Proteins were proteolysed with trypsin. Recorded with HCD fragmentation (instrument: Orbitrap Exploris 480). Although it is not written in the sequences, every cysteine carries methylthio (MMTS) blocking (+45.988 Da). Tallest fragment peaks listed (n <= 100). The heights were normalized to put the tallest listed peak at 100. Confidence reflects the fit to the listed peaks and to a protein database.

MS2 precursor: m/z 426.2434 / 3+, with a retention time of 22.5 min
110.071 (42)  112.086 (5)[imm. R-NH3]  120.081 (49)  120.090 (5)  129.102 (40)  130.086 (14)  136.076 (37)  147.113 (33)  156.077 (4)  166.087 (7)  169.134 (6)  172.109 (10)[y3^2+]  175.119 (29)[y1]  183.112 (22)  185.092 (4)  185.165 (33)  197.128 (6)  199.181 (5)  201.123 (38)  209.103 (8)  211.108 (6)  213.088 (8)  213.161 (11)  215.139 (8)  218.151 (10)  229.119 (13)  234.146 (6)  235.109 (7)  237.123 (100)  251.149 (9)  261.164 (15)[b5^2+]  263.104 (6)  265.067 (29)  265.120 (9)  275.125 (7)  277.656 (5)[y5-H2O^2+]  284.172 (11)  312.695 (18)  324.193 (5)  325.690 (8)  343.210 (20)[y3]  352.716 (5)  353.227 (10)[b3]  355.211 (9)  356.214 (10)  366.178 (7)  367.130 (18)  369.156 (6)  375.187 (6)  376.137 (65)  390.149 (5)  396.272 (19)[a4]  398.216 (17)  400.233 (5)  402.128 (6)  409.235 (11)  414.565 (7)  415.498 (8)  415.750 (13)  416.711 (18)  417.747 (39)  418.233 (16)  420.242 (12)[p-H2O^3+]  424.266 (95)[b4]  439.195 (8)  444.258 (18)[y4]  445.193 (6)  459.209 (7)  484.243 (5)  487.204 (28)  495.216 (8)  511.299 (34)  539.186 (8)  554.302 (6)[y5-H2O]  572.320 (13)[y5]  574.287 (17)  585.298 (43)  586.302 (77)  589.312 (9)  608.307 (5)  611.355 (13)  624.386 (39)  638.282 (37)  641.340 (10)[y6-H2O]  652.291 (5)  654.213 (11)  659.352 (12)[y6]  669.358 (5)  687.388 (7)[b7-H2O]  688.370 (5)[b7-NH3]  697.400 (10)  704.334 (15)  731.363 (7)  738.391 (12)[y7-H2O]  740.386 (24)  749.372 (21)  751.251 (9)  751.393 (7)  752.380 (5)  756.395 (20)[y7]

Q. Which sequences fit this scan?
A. RPVAPPSQTPAR
Assignment confidence: 0.99

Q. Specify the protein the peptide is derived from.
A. U5 small nuclear ribonucleoprotein TSSC4 (Tssc4, Q5XIB1), residues 121 to 132.

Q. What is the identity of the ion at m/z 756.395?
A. The ion y7 accounts for m/z 756.395: the last 7 residues (PSQTPAR), charge 1+.

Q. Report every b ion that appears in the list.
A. b3, b4 and b5.

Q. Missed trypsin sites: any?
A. There are none.